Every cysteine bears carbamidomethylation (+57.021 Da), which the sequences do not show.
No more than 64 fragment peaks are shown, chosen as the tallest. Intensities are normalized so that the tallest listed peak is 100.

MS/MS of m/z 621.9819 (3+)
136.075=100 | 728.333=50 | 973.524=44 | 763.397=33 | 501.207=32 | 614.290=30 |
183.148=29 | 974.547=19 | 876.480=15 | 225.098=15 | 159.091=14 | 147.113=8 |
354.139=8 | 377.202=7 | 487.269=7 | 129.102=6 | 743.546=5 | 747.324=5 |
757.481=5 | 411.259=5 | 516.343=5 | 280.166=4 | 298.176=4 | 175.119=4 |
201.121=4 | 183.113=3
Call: HSEFINYPISLWTEK (secure)
Intensity explained: 84% | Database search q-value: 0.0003
Peak labels: 136.075 = Imm-Y, 728.333 = b6, 973.524 = y8, 763.397 = y6, 501.207 = b4, 614.290 = b5, 876.480 = y7, 225.098 = b2, 159.091 = Imm-W, 147.113 = y1, 354.139 = b3, 377.202 = y3, 487.269 = y8++, 129.102 = y1-H2O, 411.259 = int(PISL), 280.166 = int(PIS-H2O), 298.176 = int(PIS), 201.121 = int(IS), 183.113 = int(IS-H2O)

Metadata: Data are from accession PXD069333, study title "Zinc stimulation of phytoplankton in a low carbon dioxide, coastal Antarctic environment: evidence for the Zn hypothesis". Sample conditions: organism: marine phytoplankton community (marine metagenome); material: seawater particulate biomass on GFF filter; setting: coastal Antarctic surface ocean, shipboard incubation; treatment: iron + zinc. Cleavage enzyme: trypsin. Instrument = Orbitrap Fusion.